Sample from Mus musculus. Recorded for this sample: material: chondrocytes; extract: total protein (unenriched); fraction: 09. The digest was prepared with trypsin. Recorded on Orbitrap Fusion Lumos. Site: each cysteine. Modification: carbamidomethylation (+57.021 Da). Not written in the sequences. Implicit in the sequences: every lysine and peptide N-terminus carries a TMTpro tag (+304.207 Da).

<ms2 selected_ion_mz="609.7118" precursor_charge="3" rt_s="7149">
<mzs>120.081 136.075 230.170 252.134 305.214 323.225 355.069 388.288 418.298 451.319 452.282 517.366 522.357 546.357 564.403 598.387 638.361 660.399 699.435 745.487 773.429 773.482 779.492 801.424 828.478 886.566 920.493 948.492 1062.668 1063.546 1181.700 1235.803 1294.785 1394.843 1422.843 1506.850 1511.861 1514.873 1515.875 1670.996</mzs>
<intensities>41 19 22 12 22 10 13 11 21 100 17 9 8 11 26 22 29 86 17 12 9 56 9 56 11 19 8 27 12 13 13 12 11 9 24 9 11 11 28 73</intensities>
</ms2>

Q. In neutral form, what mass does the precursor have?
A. Computed: 1826.114 Da. Method: (m/z − 1.00728) × 3.

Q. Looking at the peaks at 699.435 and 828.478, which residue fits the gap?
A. Taking the difference yields 129.043, in agreement with glutamate (E), residue mass 129.043.

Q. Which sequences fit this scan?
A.
* LGANILLETFK, confident

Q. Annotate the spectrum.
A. F immonium (120.081), whole tag (305.214), b1+ (418.298), y1+ (451.319), b3+ (546.357), y2+ (598.387), b4+ (660.399), y3+ (699.435), a5+ (745.487), b5+ (773.482), y4+ (828.478), b6+ (886.566)

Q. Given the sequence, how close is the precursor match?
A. Using the theoretical m/z of 609.7127, one obtains an error of -1.5 ppm.

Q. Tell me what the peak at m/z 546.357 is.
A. The peak at m/z 546.357 belongs to b3+, i.e. the first 3 residues (LGA), charge 1+.

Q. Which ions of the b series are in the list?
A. b1, b3, b4, b5 and b6.

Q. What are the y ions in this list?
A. y1, y2, y3 and y4.